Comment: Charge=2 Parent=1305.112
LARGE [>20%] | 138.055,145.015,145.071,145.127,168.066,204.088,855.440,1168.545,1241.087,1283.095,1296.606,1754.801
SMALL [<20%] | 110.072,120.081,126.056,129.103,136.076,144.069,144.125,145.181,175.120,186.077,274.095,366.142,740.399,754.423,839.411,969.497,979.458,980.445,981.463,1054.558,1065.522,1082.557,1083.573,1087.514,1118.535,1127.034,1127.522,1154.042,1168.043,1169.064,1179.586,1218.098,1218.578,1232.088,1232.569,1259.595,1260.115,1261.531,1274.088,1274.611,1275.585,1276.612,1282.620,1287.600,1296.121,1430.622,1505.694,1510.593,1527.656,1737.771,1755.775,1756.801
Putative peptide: NLENIRDNLPPGC[Carbamidomethyl]YNTQALEQQ + a sodium ion in place of a proton (+21.982 Da) (site open)
Confidence: uncertain
Matched peaks:
ion	m/z
imm. Y	136.08
b6	740.40
y7	839.41
b7	855.44
b8	969.50
b9-NH3	1065.52
b9	1082.56
y19-NH3++	1118.54
y19++	1127.03
b20++	1168.04
b20++ M+1	1168.55
b21++	1232.09
precursor-H2O++	1296.12
precursor-NH3++	1296.61
y12	1430.62
y13	1527.66
y15-NH3	1737.77
y15	1754.80

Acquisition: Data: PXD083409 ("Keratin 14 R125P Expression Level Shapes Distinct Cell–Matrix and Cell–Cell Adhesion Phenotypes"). Sample from Homo sapiens. Peptides were produced with trypsin as the protease. The measurements were made on Q Exactive HF.